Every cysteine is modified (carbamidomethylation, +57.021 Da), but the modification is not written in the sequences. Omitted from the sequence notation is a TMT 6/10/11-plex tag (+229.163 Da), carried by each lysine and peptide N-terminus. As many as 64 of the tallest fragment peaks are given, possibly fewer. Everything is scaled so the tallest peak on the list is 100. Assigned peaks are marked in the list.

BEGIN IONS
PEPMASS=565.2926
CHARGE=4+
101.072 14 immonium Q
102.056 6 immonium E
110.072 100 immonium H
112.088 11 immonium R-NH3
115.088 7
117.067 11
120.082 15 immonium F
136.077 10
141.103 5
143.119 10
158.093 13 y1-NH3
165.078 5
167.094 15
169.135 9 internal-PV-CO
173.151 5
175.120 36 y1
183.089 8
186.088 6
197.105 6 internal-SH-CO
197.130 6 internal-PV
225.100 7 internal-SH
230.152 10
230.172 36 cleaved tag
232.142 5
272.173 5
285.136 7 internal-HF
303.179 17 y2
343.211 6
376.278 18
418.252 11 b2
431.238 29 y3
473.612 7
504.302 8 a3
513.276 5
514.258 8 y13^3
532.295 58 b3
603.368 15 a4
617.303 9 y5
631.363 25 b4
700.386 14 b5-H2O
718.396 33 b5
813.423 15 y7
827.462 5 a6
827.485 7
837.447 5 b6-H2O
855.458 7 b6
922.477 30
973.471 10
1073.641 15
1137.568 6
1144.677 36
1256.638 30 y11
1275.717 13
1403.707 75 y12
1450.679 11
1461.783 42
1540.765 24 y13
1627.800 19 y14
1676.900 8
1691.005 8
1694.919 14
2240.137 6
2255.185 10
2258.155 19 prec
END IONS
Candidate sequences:
1. TSNVSHFEGTRPVADQQR - 0.99
Chemical formula: C92[13C]4H153N30[15N]O32 | Measured neutral mass: 2257.141 Da | Order not fixed by the main ion series: T1-S2, E8-R11, P12-V13, A14-D15

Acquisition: The sample is from Cupriavidus necator H16. Sample conditions: strain: H16; material: cells. Cleavage enzyme: trypsin. Instrument = Q Exactive. Processing: isotope clusters collapsed and converted to charge 1; other peaks left as measured.